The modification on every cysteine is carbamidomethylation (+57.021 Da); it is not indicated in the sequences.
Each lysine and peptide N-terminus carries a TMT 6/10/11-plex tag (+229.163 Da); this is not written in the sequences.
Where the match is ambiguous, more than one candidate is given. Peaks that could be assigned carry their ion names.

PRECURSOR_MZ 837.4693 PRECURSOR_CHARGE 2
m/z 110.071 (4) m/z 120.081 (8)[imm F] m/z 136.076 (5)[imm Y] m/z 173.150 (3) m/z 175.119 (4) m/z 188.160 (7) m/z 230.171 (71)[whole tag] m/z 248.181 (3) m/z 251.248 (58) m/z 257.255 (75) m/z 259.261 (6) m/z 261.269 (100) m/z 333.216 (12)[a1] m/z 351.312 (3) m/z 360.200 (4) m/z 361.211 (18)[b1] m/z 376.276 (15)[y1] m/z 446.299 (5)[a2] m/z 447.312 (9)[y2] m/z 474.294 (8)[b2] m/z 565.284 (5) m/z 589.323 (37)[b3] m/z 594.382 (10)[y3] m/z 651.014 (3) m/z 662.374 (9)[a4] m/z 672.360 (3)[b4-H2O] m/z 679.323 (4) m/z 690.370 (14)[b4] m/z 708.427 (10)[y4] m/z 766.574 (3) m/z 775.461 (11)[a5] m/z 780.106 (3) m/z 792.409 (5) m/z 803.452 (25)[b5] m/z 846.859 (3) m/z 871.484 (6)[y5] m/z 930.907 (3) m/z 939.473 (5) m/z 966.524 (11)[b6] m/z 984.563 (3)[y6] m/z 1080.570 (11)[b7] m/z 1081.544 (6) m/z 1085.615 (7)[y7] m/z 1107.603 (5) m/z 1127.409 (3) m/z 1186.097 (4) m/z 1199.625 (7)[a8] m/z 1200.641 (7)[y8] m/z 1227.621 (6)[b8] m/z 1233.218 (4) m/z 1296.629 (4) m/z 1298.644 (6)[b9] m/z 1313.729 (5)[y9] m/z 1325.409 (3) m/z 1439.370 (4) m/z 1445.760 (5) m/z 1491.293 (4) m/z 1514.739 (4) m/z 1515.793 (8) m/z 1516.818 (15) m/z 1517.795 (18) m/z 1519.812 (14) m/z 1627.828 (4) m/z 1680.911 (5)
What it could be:
1) MIDTLYNFAK, probability 99%
PTMs: only the fixed ones; Backbone bonds with an ion: 9 of 9; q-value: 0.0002; Taxon: Mytilus galloprovincialis; Order taken from the database: none

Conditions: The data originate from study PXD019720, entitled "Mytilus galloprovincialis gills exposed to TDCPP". The biological source of the sample is Mytilus galloprovincialis. Sample conditions: run type: fraction series; material: gills; mixed conditions: control, solvent control (acetone) and TDCPP 10 µg/L at 7 and 28 days; extract: high pH reversed-phase peptide fraction; fraction: fraction 7. Enzyme used for proteolysis: trypsin. MS used: LTQ Orbitrap Elite.